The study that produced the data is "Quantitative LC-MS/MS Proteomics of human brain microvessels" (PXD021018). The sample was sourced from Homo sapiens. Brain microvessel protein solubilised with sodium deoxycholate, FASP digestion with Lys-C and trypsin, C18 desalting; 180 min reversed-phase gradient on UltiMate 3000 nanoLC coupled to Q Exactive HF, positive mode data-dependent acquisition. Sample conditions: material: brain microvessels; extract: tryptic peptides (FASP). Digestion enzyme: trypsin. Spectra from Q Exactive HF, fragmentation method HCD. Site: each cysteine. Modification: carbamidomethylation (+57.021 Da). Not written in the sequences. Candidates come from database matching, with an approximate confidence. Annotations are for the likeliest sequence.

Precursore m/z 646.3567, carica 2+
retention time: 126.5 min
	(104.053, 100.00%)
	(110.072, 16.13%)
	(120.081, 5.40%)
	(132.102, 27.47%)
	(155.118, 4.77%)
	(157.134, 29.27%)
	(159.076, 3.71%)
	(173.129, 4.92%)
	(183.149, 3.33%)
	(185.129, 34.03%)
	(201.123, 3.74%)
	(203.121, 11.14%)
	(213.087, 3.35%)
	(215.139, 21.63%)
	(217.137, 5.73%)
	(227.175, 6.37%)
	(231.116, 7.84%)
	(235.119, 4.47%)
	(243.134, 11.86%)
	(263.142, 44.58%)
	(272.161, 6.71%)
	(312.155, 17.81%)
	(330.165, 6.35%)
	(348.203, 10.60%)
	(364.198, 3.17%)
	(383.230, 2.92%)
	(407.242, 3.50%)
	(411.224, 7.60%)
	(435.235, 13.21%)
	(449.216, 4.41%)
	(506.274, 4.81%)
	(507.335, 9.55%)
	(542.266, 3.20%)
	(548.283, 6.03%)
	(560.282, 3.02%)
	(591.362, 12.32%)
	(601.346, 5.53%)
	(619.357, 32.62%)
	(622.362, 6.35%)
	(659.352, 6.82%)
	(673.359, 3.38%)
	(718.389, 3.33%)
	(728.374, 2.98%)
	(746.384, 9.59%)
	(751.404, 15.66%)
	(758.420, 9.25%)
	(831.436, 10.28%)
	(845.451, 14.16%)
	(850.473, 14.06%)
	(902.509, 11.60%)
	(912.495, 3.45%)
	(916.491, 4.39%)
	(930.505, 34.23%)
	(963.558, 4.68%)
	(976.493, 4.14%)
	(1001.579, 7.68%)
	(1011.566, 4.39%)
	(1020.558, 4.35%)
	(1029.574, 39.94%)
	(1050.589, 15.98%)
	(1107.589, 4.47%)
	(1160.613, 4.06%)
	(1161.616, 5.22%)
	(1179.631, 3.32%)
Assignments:
ion	m/z
y1+	132.102
y2+	263.142
y6+	673.359
y9+	1020.558
y10+	1107.589
b2+	185.129
b3+	272.161
b6+	619.357
b8+	831.436
b9+	930.505
b10+	1029.574
b11+	1160.613
b6-H2O+	601.346
b9-H2O+	912.495
b10-H2O+	1011.566
a2+	157.134
a6+	591.362
a9+	902.509
a10+	1001.579
internal-AS	159.076
internal-VM-CO	203.121
internal-PD	213.087
internal-VM	231.116
internal-HP	235.119
internal-PDV	312.155
internal-PIH	348.203
internal-PDVV	411.224
internal-SPIH	435.235
internal-HPDV	449.216
internal-PDVVM	542.266
internal-PIHPD	560.282
internal-PIHPDV	659.352
imm. M	104.053
imm. H	110.072
b11+ iso1	1161.616
Peptide candidates:
  LASPIHPDVVML	98%
Elemental formula: C59H98N14O16S | Theoretical neutral mass: 1290.7006 Da | Bond coverage: 7 of 11 | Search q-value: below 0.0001 | Precursor neutral mass: 1290.699 Da | Peptide ends: one end was not made by the enzyme | Residues the ladder does not order: L1-A2, P4-H6, P7-D8